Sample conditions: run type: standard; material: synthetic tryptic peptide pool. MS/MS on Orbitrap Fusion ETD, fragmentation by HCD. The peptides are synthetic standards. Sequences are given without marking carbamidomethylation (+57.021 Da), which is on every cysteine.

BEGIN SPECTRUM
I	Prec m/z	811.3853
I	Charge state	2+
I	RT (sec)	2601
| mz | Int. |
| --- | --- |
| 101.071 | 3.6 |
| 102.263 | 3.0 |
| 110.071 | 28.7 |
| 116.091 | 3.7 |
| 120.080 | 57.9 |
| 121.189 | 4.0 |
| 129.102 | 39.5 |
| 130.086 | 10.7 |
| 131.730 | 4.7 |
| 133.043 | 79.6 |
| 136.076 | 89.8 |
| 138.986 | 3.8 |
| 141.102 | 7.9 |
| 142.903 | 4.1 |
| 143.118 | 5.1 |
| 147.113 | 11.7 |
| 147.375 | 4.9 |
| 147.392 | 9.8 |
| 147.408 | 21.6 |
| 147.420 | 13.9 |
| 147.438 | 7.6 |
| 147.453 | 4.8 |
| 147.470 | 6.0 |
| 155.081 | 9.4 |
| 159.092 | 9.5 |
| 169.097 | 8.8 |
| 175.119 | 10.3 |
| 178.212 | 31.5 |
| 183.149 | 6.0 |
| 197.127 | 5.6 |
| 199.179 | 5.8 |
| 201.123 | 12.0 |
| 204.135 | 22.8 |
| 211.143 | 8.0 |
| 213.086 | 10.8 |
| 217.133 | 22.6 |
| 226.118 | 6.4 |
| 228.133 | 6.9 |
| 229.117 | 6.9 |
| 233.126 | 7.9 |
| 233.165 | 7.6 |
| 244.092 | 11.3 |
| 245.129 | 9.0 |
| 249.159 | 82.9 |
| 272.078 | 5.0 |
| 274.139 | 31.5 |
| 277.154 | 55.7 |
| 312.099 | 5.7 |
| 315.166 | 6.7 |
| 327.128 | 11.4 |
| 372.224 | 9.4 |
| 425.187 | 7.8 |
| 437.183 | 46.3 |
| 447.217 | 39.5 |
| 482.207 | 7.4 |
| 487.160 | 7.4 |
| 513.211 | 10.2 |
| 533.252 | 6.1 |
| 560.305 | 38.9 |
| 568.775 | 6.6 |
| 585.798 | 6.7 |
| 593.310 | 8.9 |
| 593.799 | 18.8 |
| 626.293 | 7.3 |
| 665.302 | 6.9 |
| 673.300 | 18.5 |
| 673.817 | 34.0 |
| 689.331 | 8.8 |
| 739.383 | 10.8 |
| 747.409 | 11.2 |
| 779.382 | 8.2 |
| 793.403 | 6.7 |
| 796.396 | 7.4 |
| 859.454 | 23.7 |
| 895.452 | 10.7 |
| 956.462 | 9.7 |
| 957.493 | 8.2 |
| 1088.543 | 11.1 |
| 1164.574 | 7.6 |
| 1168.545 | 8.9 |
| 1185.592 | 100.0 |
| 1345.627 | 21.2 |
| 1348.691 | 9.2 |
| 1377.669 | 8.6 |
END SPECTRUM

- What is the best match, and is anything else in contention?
  YLCPNDWLLNEGK, 0.99

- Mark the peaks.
  y1 (147.113), y2 (204.135), y4 (447.217), y5 (560.305), y7 (859.454), y9 (1088.543), y10 (1185.592), y10^2+ (593.310), y11 (1345.627), y11^2+ (673.300), b2 (277.154), b3 (437.183), y1-H2O (129.102), y1-NH3 (130.086), y3-H2O (315.166), y8-H2O (956.462), y8-NH3 (957.493), y10-NH3 (1168.545), a2 (249.159), int(LN) (228.133), int(NE) (244.092), int(PND) (327.128), int(CPND) (487.160), int(PNDW) (513.211), int(PNDWL) (626.293), int(PNDWLL) (739.383), immonium C(cam) (133.043), immonium Y (136.076), immonium W (159.092)

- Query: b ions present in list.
  b2 and b3.

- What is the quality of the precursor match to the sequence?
  Calculated m/z: 811.3876; error: -2.8 ppm.

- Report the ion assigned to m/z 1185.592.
  The signal at m/z 1185.592 is annotated y10: the last 10 residues (PNDWLLNEGK), charge 1+.

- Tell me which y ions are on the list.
  y1, y2, y4, y5, y7, y9, y10 and y11.